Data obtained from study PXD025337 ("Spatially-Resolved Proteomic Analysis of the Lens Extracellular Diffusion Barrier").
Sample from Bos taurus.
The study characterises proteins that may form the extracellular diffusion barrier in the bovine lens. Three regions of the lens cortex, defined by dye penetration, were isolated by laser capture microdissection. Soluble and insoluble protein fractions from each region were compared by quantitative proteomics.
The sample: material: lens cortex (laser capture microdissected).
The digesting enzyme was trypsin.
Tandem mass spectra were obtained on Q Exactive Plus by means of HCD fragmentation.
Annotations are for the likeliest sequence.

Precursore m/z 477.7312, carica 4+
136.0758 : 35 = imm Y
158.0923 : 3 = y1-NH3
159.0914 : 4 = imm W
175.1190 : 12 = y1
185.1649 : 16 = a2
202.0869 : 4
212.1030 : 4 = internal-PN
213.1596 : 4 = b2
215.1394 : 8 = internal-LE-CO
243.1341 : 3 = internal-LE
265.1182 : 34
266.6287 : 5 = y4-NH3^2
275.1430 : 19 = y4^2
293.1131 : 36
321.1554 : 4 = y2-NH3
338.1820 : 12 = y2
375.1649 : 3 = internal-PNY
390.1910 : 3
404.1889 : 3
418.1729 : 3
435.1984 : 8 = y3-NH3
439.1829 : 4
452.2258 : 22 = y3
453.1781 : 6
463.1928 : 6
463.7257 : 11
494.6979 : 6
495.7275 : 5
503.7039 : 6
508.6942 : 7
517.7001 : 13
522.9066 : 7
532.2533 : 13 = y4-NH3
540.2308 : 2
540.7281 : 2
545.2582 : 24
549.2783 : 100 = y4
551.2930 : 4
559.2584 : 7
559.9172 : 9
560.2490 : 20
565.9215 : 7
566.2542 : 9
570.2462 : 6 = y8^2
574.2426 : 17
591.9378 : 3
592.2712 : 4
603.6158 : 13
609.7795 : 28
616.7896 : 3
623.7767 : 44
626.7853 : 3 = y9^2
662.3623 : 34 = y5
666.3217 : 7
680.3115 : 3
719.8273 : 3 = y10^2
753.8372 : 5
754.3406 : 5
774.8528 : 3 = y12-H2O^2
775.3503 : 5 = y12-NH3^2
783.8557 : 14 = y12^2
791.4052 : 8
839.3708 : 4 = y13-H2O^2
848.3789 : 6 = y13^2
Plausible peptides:
- VLEGAWIFYELPNYR with a calcium ion in place of two protons (+37.947 Da); the site is not settled (90%)
Protein match: Gamma-crystallin S (CRYGS, P06504); Location: 132-146